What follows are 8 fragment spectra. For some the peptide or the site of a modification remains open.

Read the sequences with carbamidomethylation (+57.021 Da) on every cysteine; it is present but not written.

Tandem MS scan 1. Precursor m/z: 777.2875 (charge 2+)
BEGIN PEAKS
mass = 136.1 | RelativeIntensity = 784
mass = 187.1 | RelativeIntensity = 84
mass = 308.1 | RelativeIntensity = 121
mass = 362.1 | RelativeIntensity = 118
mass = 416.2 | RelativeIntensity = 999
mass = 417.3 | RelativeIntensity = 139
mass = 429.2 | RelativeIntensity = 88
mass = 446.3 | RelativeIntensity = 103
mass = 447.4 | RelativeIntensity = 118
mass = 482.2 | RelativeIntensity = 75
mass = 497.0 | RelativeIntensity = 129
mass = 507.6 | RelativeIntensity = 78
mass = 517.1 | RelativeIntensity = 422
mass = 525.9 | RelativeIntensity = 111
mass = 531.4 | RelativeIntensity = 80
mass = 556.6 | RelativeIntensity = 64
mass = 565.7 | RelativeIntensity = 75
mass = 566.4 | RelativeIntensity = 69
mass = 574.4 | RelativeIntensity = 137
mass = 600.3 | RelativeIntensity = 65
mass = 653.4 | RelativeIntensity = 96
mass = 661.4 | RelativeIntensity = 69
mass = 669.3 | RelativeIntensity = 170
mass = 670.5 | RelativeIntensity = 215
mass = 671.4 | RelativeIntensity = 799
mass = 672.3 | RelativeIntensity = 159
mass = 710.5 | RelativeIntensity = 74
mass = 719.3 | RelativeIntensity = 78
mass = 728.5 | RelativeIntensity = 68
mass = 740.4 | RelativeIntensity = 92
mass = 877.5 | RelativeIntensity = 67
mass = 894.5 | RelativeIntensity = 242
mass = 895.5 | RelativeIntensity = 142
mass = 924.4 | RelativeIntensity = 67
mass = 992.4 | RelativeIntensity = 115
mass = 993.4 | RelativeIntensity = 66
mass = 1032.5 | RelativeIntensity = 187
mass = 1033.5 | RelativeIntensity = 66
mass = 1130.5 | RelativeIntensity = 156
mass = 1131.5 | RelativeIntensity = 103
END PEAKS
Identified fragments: 416.2: y4; 671.4: y7; 136.1: imm(Y); 894.5: y10-H3PO4; 672.3: y7 13C; 895.5: y10-H3PO4 13C; 417.3: y4 13C; 574.4: y6; 497.0: y10 2+; 308.1: b3; 992.4: y10; 653.4: y7-H2O; 740.4: y8-H3PO4; 531.4: y11-H3PO4 2+; 877.5: y9-H2O; 993.4: y10 13C
ID: SGYSS[Phospho]PGS[Phospho]PGTPGSR [fair, 80%] or SGYS[Phospho]SPGS[Phospho]PGTPGSR [speculative, 15%]
The fragments leave the site open.

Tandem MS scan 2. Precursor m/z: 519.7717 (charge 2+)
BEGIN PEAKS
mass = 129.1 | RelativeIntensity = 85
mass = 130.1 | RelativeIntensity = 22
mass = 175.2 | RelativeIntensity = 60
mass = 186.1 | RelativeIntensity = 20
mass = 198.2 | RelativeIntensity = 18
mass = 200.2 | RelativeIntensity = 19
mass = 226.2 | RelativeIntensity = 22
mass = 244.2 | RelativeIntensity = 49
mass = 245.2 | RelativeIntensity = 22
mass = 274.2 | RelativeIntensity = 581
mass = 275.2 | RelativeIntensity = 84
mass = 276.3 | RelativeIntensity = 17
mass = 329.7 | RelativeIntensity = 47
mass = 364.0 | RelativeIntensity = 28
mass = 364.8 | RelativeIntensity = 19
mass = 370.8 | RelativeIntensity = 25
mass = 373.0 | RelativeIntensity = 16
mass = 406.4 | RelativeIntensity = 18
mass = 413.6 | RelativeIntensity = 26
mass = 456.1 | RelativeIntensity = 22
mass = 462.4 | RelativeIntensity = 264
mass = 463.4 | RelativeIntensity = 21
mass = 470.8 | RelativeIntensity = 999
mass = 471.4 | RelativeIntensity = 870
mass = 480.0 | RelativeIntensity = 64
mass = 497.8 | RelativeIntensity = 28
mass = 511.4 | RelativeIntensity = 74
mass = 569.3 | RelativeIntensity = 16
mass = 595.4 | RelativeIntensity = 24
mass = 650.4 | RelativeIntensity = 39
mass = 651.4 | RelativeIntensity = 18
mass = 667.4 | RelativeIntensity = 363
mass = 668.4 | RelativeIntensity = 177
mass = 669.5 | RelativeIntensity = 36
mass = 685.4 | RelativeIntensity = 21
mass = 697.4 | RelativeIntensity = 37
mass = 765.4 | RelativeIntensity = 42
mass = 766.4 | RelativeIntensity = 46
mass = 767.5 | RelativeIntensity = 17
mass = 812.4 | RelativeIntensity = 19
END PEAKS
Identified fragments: 470.8: precursor-H3PO4 2+; 274.2: y2; 667.4: b6-H3PO4; 668.4: b6-H3PO4 13C; 175.2: y1; 766.4: b7-H3PO4; 765.4: b6; 812.4: y7-H3PO4; 767.5: b7-H3PO4 13C
ID: QLQLTT[Phospho]VR [speculative, 30%] or QLQLT[Phospho]TVR [speculative, 25%]
The fragments leave the site open.

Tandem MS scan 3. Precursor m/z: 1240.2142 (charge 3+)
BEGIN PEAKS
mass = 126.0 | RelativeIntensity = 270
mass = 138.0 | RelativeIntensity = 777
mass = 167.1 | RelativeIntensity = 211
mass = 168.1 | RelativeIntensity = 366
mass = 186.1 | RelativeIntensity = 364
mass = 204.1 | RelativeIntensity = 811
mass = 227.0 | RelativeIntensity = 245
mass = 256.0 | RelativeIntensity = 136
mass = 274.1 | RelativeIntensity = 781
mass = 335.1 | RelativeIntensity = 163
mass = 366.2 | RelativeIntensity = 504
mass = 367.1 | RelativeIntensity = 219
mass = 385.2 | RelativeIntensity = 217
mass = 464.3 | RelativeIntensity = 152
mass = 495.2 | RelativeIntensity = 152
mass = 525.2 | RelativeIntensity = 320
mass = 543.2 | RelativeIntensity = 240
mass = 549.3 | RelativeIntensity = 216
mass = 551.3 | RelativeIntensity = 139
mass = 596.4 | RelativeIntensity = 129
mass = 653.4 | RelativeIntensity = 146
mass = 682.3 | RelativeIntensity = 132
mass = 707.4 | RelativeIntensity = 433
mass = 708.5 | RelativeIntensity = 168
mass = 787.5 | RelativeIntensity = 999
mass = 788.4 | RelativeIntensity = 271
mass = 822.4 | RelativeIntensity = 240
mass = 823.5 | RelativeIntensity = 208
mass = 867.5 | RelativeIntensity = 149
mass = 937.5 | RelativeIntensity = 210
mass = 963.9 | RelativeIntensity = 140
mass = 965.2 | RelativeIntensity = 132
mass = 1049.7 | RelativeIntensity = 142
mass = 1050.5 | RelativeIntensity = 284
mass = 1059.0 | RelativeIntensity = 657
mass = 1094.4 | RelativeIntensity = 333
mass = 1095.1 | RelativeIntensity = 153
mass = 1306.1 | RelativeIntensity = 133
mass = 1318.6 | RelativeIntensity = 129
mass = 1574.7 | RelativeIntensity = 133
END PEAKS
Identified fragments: no assignments
ID: not identified

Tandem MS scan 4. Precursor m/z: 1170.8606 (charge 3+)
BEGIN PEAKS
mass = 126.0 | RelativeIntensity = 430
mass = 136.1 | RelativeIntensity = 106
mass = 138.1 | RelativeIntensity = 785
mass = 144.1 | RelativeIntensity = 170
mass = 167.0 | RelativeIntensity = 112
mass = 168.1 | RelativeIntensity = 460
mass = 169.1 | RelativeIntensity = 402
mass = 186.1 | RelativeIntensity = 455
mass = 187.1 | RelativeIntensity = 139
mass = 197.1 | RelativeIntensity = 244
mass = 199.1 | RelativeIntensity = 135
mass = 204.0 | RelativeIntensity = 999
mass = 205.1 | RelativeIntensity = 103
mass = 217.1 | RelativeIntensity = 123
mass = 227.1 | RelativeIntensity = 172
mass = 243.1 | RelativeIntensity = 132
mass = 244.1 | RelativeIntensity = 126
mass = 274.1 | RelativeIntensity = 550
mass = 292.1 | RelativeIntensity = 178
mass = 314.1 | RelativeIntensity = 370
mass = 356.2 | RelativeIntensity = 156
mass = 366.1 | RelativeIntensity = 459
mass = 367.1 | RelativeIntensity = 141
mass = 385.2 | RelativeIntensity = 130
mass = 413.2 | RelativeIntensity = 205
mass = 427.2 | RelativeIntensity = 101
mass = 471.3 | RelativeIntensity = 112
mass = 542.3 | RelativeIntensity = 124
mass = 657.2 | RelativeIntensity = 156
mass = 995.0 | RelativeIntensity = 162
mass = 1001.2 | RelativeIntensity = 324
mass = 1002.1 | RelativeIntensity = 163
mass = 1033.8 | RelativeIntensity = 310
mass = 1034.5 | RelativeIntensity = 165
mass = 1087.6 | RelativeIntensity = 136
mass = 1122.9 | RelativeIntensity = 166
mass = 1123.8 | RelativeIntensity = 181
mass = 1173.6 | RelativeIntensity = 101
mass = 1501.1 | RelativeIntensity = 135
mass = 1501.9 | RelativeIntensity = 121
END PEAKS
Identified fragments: no assignments
ID: unidentified

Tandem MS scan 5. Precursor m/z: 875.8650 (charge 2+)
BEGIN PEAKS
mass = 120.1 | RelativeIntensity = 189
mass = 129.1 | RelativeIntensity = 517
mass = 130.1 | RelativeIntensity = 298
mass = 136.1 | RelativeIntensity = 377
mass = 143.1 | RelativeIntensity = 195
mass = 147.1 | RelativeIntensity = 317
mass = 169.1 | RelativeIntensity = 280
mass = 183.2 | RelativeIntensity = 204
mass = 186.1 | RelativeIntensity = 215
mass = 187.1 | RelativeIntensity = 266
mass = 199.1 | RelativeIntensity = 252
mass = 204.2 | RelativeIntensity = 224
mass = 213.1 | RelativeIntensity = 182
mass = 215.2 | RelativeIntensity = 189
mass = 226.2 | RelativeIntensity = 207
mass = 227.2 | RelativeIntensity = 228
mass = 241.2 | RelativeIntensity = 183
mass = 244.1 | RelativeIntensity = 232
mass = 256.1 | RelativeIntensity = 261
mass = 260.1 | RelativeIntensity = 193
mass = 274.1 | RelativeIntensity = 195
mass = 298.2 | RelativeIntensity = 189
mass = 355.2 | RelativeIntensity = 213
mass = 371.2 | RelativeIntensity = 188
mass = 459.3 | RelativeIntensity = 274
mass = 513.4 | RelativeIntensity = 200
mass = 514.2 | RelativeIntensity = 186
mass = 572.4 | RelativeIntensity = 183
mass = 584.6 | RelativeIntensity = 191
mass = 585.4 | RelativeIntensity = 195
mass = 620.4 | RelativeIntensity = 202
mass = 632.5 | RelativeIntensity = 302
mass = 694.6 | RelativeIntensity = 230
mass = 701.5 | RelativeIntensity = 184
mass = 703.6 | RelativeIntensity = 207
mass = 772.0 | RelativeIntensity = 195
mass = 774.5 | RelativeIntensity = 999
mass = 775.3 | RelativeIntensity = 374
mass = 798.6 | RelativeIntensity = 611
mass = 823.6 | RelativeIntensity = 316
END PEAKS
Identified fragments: 798.6: y7; 129.1: y1-H2O; 147.1: y1; 169.1: b2-H2O; 459.3: y4; 187.1: b2; 256.1: b3-H2O; 274.1: b3; 260.1: y2; 371.2: y3-NH3; 701.5: y6; 572.4: y5
ID: VSSSS[Phospho]ES[Phospho]EPELAQLK [speculative, 30%] or VSSS[Phospho]SES[Phospho]EPELAQLK [speculative, 20%] or VSS[Phospho]SSES[Phospho]EPELAQLK [speculative, 15%] or VSS[Phospho]SS[Phospho]ESEPELAQLK [speculative, 10%]
The fragments leave the site open.

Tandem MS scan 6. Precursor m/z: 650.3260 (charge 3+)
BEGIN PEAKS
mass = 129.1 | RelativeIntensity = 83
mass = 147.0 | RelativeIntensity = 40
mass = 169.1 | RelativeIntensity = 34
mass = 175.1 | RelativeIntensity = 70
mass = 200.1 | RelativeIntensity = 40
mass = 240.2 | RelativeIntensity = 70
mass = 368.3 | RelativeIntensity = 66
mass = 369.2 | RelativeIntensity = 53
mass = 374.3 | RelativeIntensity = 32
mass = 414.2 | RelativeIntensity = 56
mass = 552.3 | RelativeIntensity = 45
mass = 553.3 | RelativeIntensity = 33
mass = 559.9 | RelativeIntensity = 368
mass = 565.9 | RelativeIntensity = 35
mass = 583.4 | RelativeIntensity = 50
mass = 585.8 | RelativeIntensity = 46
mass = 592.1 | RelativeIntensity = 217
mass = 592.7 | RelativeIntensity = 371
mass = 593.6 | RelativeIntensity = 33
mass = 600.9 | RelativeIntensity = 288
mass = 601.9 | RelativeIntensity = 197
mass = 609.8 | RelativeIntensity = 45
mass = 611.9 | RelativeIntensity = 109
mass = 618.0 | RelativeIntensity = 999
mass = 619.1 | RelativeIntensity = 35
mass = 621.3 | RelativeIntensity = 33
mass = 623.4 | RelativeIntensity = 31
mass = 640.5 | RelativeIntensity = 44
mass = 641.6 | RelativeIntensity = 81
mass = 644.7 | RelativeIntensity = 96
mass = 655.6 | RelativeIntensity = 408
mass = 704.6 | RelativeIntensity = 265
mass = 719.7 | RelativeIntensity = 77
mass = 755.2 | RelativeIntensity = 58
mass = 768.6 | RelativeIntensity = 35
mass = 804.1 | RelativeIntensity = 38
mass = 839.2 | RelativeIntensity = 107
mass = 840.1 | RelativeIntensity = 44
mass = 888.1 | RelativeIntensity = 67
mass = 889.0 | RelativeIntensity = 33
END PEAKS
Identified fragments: 618.0: precursor-H3PO4 3+; 655.6: y13-H3PO4 2+ or y12 2+; 592.7: y17 3+ or b18 3+; 704.6: y13 2+ or b15 2+; 644.7: precursor-H2O 3+; 755.2: y15-H3PO4 2+; 414.2: b5; 147.0: a2; 804.1: y15 2+; 768.6: y14 2+; 374.3: y3
ID: SSPAAKPGSTPSRPSS[Phospho]AKR [speculative, 35%] or SSPAAKPGSTPS[Phospho]RPSSAKR [speculative, 25%] or SSPAAKPGSTPSRPS[Phospho]SAKR [speculative, 25%] or SSPAAKPGST[Phospho]PSRPSSAKR [speculative, 15%]
The fragments leave the site open.

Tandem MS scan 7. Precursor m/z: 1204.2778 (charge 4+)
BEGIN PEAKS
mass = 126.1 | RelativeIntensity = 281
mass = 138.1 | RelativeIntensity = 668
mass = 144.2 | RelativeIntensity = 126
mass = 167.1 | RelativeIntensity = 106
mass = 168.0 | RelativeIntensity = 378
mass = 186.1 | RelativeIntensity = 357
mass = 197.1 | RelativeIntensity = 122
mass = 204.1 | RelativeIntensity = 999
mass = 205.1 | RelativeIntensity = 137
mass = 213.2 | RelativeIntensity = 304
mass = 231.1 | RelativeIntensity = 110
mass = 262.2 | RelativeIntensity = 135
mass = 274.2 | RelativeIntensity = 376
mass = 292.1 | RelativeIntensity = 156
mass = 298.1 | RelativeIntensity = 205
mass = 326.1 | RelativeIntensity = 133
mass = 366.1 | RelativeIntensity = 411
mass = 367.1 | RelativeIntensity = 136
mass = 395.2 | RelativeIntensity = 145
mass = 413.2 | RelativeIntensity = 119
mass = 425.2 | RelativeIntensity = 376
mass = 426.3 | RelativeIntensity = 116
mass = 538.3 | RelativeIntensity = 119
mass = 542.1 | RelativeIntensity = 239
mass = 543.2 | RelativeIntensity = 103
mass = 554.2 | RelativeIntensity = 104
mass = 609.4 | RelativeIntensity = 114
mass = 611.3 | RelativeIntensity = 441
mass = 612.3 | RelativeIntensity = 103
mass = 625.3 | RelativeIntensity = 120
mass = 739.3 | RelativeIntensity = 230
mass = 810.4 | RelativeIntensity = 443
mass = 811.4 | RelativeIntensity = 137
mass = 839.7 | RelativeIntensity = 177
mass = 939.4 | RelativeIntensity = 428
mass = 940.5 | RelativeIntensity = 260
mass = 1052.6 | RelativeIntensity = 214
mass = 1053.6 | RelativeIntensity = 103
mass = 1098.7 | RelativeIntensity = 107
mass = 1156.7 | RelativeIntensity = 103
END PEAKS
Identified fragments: no assignments
ID: not identified

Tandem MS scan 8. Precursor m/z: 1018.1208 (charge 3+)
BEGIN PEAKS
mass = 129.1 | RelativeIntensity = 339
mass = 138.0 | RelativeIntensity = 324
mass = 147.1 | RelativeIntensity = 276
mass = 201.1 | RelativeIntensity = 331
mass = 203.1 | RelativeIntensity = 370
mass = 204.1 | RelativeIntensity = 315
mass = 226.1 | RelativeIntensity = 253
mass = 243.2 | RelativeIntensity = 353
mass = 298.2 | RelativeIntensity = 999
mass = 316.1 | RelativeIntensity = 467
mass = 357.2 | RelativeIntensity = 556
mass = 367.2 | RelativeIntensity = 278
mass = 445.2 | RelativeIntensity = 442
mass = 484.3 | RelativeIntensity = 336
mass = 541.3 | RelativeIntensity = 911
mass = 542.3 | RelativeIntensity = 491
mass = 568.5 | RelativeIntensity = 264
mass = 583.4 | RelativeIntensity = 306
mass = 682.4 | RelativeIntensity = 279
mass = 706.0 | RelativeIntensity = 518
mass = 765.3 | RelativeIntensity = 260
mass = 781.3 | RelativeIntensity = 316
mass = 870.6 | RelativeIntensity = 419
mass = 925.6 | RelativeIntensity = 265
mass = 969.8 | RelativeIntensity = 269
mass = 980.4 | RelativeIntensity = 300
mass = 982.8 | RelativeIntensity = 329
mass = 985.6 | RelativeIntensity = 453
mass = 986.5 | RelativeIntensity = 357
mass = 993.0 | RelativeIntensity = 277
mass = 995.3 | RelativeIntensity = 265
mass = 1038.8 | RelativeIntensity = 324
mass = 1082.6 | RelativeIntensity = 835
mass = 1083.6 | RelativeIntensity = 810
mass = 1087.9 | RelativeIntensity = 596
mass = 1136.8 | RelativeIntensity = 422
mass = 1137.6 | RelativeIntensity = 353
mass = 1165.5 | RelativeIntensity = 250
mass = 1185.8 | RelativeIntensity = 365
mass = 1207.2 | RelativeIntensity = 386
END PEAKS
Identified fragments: 298.2: b3-H2O; 541.3: y5; 1082.6: y10; 1087.9: y19 2+; 357.2: y3; 316.1: b3; 445.2: b4; 1136.8: y21-H3PO4 2+ or y20 2+; 870.6: y8; 203.1: b2; 1185.8: y21 2+; 129.1: y1-H2O; 583.4: y11-H3PO4 2+; 682.4: b7-H3PO4; 147.1: y1; 969.8: b26 3+; 568.5: y15 3+; 765.3: y13 2+; 1165.5: y11-H3PO4
ID: DSLEAS[Phospho]PVLEDNSSHKT[Phospho]PDSLEPSPLK [fair, 80%] or DSLEAS[Phospho]PVLEDNSS[Phospho]HKTPDSLEPSPLK [speculative, 5%] or DSLEAS[Phospho]PVLEDNS[Phospho]SHKTPDSLEPSPLK [speculative, 5%]
The fragments leave the site open.

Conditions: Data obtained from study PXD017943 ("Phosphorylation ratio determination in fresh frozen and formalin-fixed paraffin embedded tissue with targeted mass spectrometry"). Species of origin: Homo sapiens. Measured on Orbitrap Fusion Lumos. The fragment scans are low resolution (about ±0.5 m/z).